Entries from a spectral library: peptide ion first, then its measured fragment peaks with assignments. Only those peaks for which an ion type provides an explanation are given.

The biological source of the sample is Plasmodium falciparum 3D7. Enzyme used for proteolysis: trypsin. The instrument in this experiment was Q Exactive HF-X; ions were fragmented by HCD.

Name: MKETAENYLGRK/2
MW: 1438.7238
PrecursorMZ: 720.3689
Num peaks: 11
129.103 100 y1-18
147.113 8 y1
260.144 14 b2
360.238 6 y3
389.188 14 b3
473.320 5 y4
654.852 10 y11^2
879.465 14 y7
950.505 18 y8
1051.556 30 y9
1180.606 26 y10
Certainty: 0.99

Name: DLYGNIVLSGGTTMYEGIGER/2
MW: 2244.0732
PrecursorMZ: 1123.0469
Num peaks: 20
171.112 17 int(GI)
175.120 11 y1
201.124 33 a2
335.135 16 int(YGN)
361.184 22 y3
449.209 11 b4
531.288 38 y5
546.222 14 b5-17
563.248 13 b5
659.303 17 b6-17
676.334 43 b6
758.371 13 b7-17
775.406 18 b7
823.399 22 y7
954.436 12 y8
1213.543 32 y11
1270.579 64 y12
1357.613 100 y13
1470.698 80 y14
1569.765 74 y15
Certainty: 0.99